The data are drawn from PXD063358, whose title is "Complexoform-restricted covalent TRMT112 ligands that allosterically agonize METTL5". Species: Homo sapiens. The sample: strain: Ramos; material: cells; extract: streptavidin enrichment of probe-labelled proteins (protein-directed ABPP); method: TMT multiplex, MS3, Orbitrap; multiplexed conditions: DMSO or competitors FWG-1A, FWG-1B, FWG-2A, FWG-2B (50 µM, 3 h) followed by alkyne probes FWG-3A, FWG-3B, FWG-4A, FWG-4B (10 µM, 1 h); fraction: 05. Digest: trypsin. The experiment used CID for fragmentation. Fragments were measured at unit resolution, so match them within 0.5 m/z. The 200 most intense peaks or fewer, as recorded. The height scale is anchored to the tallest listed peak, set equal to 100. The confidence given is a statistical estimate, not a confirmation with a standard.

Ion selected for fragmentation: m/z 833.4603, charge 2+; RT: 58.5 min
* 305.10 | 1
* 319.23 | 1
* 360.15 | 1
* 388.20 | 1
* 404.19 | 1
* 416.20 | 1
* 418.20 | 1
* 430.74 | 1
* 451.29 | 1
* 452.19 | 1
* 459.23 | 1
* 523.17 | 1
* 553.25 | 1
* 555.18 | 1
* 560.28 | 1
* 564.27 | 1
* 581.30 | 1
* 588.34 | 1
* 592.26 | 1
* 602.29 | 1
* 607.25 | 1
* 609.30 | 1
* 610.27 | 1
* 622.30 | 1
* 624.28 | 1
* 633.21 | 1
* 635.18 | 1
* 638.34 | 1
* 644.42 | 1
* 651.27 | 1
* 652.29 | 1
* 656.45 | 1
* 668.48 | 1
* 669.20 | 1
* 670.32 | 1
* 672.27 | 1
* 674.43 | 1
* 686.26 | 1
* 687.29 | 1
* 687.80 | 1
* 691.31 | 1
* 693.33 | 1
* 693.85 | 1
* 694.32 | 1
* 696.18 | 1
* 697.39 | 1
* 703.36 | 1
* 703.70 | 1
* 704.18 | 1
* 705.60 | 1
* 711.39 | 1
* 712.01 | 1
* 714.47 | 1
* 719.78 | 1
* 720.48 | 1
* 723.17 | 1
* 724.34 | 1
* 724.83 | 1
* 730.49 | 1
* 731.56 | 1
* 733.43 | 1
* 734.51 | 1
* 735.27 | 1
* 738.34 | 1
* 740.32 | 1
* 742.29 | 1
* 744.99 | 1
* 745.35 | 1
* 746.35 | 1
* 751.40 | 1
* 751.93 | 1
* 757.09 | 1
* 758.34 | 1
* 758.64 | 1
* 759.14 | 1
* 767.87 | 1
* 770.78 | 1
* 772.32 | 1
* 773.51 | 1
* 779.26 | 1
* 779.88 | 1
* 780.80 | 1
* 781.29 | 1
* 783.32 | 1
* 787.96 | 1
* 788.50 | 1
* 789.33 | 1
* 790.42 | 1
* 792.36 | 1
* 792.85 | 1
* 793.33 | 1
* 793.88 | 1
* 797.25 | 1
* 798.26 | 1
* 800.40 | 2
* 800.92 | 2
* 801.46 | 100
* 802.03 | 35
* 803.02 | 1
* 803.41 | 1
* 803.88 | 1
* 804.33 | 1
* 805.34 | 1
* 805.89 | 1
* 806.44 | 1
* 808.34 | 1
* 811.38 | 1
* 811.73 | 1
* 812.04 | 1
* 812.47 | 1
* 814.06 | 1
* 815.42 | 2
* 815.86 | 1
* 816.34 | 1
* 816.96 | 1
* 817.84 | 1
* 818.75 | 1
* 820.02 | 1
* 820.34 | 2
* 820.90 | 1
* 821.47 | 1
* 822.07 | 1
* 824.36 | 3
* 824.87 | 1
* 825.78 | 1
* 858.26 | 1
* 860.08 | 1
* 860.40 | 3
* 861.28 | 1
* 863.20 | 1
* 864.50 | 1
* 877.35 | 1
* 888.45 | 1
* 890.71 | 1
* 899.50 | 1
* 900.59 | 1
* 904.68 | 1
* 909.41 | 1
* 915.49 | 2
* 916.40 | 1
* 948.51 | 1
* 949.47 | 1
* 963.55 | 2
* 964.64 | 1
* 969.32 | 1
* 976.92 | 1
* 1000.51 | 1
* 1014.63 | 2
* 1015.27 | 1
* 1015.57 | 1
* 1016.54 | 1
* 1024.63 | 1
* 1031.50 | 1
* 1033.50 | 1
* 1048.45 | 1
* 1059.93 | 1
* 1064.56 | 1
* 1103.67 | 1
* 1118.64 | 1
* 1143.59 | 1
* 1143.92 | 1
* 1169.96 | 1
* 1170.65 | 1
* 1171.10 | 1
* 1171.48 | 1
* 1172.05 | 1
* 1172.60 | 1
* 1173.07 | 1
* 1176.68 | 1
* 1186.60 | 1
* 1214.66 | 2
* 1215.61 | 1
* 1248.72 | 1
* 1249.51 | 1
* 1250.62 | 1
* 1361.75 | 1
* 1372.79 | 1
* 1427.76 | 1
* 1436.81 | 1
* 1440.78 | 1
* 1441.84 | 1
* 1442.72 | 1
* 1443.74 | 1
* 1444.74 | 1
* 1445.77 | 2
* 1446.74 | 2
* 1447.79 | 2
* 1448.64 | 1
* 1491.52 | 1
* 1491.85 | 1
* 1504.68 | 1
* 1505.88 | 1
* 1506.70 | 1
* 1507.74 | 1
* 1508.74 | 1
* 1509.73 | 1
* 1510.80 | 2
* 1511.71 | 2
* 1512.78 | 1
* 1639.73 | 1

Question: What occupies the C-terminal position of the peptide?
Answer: It is arginine (R).

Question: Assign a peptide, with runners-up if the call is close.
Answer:
* (tmtpro)-M(ox)AEVLVTGEQLR [99%]

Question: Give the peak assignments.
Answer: precursor-H2O++ = 824.36 | y11+ = 1214.66 | y11+ M+1 = 1215.61

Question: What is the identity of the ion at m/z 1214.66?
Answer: m/z 1214.66: y11+, the last 11 residues (AEVLVTGEQLR), charge 1+.